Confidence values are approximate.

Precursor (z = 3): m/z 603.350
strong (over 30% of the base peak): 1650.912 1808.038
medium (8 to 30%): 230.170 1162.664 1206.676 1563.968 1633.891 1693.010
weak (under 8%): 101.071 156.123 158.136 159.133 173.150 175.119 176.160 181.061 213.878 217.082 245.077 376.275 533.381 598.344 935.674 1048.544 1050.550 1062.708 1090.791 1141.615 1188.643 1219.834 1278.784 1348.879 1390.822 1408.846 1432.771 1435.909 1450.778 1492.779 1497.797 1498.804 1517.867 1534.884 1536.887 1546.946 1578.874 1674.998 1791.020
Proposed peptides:
- DEQSEEK[TMT6plex]K[TMT6plex]K[TMT6plex] | 0.99
Elemental formula: C69[13C]12H137N16[15N]3O26
Matched intensity: 52%
Bond coverage: 7 of 8
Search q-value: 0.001
Taxon: Homo sapiens
Measured neutral mass: 1807.028 Da
Order taken from the database: none
Annotated peaks: [(101.071, "imm Q"), (217.082, "a2"), (230.170, "whole tag"), (245.077, "b2"), (376.275, "y1"), (1090.791, "y3"), (1219.834, "y4"), (1348.879, "y5"), (1432.771, "b8"), (1435.909, "y6"), (1546.946, "y7-NH3"), (1563.968, "y7"), (1674.998, "y8-H2O"), (1693.010, "y8"), (1808.038, "precursor")]

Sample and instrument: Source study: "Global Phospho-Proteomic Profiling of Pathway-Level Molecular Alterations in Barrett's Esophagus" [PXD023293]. Organism(s): Homo sapiens. Conditions of this sample: material: esophageal biopsy; multiplexed: Barrett's esophagus, paired adjacent normal and non-Barrett's control biopsies. The protein sample was treated with trypsin for digestion. MS used: Q Exactive HF-X. The software merged each recognised isotope cluster into one peak at charge 1.